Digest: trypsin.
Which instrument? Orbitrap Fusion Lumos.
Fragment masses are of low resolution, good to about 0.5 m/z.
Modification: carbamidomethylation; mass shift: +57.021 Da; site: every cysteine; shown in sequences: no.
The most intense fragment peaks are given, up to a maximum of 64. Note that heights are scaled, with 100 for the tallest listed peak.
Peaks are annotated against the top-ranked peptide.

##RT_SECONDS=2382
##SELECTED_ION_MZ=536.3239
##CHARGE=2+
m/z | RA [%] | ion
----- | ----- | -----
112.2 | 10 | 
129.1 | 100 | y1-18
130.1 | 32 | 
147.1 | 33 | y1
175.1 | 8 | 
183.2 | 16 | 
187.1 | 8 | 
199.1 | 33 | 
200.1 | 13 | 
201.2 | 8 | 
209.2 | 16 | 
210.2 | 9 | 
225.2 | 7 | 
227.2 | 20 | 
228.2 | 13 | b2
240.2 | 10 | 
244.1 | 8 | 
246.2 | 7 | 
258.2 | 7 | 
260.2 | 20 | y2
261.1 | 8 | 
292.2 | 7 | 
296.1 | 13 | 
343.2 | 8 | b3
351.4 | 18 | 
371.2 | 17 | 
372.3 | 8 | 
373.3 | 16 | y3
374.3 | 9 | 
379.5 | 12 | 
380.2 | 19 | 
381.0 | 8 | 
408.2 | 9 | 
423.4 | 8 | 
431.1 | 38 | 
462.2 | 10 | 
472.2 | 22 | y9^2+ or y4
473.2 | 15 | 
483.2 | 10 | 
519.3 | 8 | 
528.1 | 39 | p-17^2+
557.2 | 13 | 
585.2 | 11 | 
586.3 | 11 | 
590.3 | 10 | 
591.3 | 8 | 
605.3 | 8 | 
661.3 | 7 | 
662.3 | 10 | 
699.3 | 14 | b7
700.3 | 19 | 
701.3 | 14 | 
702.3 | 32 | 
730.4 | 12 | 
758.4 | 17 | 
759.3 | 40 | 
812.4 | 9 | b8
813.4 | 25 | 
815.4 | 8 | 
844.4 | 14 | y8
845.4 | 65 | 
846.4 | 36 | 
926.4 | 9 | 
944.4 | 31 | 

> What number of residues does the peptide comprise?
Residue count: 10.

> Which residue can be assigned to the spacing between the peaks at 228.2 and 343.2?
The residue mass of aspartate (D) is 115.0, which matches the gap of 115.0.

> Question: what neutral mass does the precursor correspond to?
1070.633 Da, found by subtracting 1.00728 from the m/z and multiplying the difference by 2.

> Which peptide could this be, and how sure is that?
KVDGAEVIIK
Confidence: secure, 99%
Runners-up: none

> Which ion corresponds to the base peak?
m/z: 129.1 | Ion: y1-18 | Description: the last residue (K), charge 1+ after loss of water